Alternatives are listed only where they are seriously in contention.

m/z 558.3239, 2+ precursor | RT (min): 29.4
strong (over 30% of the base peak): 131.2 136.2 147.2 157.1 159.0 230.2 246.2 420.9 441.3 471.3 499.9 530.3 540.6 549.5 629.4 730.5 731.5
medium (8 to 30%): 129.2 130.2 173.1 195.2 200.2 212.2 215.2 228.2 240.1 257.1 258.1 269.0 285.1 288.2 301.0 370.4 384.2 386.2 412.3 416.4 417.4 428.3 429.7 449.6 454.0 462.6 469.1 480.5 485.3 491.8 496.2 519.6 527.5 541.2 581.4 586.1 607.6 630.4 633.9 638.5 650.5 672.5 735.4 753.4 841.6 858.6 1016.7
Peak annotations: [(129.2, "a2 or y1-18"), (147.2, "y1"), (157.1, "b2"), (228.2, "y2-18"), (230.2, "a3"), (240.1, "b3-18"), (246.2, "y2"), (386.2, "b4"), (416.4, "y4"), (480.5, "y9^2"), (530.3, "y5"), (549.5, "prec-18^2"), (629.4, "y6"), (630.4, "y6+i"), (730.5, "y7"), (731.5, "y7+i"), (753.4, "b8-18"), (858.6, "y8"), (1016.7, "y10")]
ID: VGTQTVNAVVK
Chance of being right: 99%
Alternatives: none close
PTMs: none
Molecular formula: C48H86N14O16
Error: -1.2 ppm
Matched intensity: 38%
Backbone bonds with an ion: 9 of 10
Neutral mass: 1114.633 Da

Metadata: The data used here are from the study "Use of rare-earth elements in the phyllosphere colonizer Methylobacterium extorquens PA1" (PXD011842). Biological source: Methylorubrum extorquens PA1. Sample conditions: strain: PA1; material: bacterial cells; setting: in planta (Arabidopsis thaliana phyllosphere). Digestion of the proteins employed trypsin. How were the spectra acquired? On Orbitrap Fusion, using HCD. Fragment m/z values are accurate only to about 0.5.